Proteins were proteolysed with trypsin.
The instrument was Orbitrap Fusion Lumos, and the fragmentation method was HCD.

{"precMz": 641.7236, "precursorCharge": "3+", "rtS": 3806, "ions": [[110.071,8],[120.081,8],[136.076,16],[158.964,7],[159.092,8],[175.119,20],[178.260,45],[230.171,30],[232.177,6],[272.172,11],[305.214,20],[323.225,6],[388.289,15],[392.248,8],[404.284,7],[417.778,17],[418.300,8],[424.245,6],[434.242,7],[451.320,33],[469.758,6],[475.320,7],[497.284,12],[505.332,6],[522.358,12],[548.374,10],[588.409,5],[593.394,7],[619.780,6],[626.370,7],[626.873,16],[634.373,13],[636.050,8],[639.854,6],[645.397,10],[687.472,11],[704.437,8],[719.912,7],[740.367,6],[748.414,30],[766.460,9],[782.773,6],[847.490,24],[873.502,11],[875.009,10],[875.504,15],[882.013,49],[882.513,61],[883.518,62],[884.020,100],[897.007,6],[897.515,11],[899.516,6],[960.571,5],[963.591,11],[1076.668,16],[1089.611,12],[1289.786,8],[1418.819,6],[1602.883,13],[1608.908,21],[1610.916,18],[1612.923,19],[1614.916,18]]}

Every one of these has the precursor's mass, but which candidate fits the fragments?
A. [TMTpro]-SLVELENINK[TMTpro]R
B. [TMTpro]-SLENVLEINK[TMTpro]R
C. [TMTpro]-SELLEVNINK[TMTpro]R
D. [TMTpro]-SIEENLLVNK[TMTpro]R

Candidate B: [TMTpro]-SLENVLEINK[TMTpro]R.

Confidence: 0.99
Peak assignments: 748.414 is b4, 847.490 is b5, 305.214 is tag ion, 175.119 is y1, 417.778 is y4++, 1076.668 is y6, 634.373 is b3, 1089.611 is b7, 963.591 is y5, 645.397 is y8++, 766.460 is y10++, 1289.786 is y8, 704.437 is y3-NH3, 636.050 is precursor-NH3+++, 392.248 is b1, 1418.819 is y9, 505.332 is b2, 960.571 is b6